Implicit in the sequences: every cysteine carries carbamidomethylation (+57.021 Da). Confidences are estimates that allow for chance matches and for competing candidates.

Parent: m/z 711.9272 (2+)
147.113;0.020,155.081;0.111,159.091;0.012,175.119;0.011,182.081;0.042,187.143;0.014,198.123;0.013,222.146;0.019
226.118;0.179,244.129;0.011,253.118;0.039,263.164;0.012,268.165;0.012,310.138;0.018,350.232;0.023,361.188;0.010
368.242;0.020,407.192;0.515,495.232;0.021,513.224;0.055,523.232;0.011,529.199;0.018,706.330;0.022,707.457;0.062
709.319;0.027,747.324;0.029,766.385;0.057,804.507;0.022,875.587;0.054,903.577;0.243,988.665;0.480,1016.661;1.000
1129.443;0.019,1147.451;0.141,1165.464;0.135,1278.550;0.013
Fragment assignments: y1 +Y (182.081); y2 +A (253.118); y3 +G (310.138); y4 +P (407.192); b7 (707.457); b8 +P (804.507); b9 +V (903.577); b10 +L (1016.661); a9 (875.587); a10 (988.665); internal PG (155.081); internal PGA (226.118); internal PGI (268.165)
Candidates, best first: {"RPGIIVAPVLPGAY": "99%"}
Formula: C68H111N17O16; Mass error: +0.3 ppm; Share of listed intensity explained: 80%; Bonds covered: 7 of 13; Species: Homo sapiens; Precursor neutral mass: 1421.840 Da; Peptide ends: one end was not made by the enzyme; Order not fixed by the main ion series: R1-A7

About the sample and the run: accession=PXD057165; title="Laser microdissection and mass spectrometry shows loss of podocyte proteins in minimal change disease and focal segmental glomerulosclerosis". The sample comes from Homo sapiens. The sample: material: kidney glomeruli (laser-microdissected, FFPE biopsy); clinical group: control (time zero kidney transplant). Digestion protease: trypsin. Instrument: Q Exactive.